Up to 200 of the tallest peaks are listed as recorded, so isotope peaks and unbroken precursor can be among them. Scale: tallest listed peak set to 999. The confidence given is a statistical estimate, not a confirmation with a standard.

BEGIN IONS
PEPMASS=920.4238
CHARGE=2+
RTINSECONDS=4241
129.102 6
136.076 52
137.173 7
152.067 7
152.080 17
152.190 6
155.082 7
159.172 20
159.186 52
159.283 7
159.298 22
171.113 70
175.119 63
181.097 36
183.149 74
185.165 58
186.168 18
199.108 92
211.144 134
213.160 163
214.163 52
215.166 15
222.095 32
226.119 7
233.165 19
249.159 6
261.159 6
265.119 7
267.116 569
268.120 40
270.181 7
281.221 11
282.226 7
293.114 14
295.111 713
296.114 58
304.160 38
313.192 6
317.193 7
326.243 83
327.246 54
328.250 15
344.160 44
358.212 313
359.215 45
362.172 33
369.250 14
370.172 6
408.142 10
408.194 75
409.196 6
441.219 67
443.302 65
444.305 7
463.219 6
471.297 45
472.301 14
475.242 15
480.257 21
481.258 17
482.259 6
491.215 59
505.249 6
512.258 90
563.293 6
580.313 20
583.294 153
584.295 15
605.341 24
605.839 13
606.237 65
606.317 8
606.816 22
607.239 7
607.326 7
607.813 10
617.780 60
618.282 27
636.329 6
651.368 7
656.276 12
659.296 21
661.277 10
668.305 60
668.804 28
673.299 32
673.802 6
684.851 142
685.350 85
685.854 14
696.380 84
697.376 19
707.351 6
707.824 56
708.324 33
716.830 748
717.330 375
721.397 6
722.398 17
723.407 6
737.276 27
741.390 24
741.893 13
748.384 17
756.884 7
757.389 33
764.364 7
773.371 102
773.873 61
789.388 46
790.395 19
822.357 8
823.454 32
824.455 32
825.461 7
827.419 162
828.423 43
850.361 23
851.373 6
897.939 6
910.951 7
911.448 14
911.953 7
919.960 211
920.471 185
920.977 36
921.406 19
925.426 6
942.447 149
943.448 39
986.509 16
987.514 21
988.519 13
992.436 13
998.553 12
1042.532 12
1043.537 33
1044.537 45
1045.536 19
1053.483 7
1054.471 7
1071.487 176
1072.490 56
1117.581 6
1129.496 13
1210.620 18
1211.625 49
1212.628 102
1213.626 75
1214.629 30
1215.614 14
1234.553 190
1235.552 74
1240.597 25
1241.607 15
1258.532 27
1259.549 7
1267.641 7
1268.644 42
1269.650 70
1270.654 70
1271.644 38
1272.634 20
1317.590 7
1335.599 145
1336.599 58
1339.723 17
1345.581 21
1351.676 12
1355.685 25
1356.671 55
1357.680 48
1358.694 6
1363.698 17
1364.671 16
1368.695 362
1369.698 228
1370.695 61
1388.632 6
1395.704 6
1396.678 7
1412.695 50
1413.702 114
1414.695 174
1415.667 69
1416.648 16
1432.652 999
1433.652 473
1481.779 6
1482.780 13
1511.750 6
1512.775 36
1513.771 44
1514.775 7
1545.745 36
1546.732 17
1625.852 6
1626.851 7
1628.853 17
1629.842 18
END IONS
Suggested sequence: MYIPTYEDMLAAHER - 0.99
Molecular formula: C81H122N20O25S2 | Monoisotopic mass: 1838.8331 Da | Mass error: -0.1 ppm | Bond coverage: 13 of 14 | Measured neutral mass: 1838.833 Da | Order taken from the database: M1-Y2
Fragment annotation: 175.12 y1, 304.16 y2, 441.22 y3, 512.26 y4, 583.29 y5, 696.38 y6, 827.42 y7, 942.45 y8, 1071.49 y9, 1234.55 y10, 617.78 y10^2+, 1335.60 y11, 668.31 y11^2+, 1432.65 y12, 716.83 y12^2+, 1545.75 y13, 773.37 y13^2+, 295.11 b2, 408.19 b3, 505.25 b4, 925.43 y8-NH3, 1053.48 y9-H2O, 1054.47 y9-NH3, 1317.59 y11-H2O, 659.30 y11-H2O^2+, 707.82 y12-H2O^2+, 764.36 y13-H2O^2+, 267.12 a2, 171.11 int(PT-CO), 181.10 int(PT-H2O), 183.15 int(IP-CO), 199.11 int(PT), 211.14 int(IP), 265.12 int(TY), 293.11 int(YE), 344.16 int(PTY-H2O), 362.17 int(PTY), 408.14 int(YED), 491.22 int(PTYE), 606.24 int(PTYED), 737.28 int(PTYEDM), 136.08 imm Y, 268.12 a2 M+1, 296.11 b2 M+1, 409.20 b3 M+1, 584.30 y5 M+1, 607.24 int(PTYED) M+1, 618.28 y10^2+ M+1, 668.80 y11^2+ M+1, 708.32 y12-H2O^2+ M+1, 717.33 y12^2+ M+1, 773.87 y13^2+ M+1, 828.42 y7 M+1, 943.45 y8 M+1, 1072.49 y9 M+1, 1235.55 y10 M+1, 1336.60 y11 M+1, 1433.65 y12 M+1

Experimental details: The biological material was derived from Paracoccus denitrificans SD1. Conditions of this sample: material: cells. Protease used: trypsin. The instrument in this experiment was Orbitrap Exploris 480; ions were fragmented by HCD.